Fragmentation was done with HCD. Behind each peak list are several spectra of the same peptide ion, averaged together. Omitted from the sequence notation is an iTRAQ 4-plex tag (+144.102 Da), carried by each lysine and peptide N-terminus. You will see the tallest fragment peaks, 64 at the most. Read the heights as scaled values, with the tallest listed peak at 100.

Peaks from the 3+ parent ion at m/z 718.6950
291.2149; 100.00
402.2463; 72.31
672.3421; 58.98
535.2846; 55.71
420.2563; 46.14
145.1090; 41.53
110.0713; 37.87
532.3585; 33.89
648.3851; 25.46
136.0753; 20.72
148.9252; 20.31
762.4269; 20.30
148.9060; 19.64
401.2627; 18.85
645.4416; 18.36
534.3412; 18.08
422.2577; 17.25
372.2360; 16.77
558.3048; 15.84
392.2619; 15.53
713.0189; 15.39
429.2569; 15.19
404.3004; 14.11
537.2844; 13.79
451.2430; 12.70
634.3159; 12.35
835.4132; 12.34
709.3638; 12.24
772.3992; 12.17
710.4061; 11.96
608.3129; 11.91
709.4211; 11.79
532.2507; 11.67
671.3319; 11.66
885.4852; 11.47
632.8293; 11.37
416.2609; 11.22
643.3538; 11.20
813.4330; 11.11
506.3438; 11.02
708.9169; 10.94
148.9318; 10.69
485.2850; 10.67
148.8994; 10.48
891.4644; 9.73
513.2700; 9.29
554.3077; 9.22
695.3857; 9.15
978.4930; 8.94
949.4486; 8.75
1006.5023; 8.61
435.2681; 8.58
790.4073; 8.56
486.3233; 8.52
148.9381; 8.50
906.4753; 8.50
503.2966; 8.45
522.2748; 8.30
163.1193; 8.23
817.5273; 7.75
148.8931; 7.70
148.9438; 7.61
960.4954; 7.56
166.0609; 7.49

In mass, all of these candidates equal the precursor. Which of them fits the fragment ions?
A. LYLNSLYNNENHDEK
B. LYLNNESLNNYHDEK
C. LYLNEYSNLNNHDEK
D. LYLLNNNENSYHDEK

LYLNNESLNNYHDEK (B). In terms of matched b and y ions, the counts are 6 for A, 12 for B, 6 for C and 6 for D.

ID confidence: 99%
Peaks accounted for: 110.0713 -> imm. H, 136.0753 -> imm. Y, 145.1090 -> tag ion, 291.2149 -> y1, 402.2463 -> y2-H2O, 420.2563 -> y2, 506.3438 -> a3, 532.2507 -> y7++, 534.3412 -> b3, 535.2846 -> y3, 648.3851 -> b4, 672.3421 -> y4, 713.0189 -> precursor-NH3+++, 762.4269 -> b5, 835.4132 -> y5, 891.4644 -> b6, 949.4486 -> y6, 960.4954 -> b7-H2O, 978.4930 -> b7